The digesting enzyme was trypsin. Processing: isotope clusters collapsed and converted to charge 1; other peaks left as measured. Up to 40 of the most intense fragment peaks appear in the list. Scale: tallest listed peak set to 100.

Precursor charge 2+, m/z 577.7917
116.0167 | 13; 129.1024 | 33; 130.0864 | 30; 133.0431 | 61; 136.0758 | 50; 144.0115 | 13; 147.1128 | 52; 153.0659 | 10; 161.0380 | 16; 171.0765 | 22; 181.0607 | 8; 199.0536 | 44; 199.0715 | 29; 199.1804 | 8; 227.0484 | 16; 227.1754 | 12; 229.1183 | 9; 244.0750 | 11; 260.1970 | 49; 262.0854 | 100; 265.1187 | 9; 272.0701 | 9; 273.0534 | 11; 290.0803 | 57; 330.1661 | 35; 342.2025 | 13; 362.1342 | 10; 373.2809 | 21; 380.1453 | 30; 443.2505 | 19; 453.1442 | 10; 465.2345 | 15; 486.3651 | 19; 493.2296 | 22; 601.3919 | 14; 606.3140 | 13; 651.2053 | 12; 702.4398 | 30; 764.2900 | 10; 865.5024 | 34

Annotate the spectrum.
129.1024 = y(1)-H2O+; 130.0864 = y(1)-NH3+; 133.0431 = a(1)+; 136.0758 = Imm-Y; 147.1128 = y(1)+; 199.1804 = int(LL-CO); 227.1754 = int(LL); 229.1183 = int(DL); 260.1970 = y(2)+; 262.0854 = a(2)+; 265.1187 = int(YT); 272.0701 = b(2)-H2O+; 290.0803 = b(2)+; 330.1661 = int(TDL); 342.2025 = int(DLL); 362.1342 = int(YTD-H2O); 373.2809 = y(3)+; 380.1453 = int(YTD); 443.2505 = int(TDLL); 453.1442 = b(3)+; 486.3651 = y(4)+; 493.2296 = int(YTDL); 601.3919 = y(5)+; 651.2053 = b(5)-H2O+; 702.4398 = y(6)+; 764.2900 = b(6)-H2O+; 865.5024 = y(7)+

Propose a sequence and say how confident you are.
1. C[Carbamidomethyl]EYTDLLLK	99%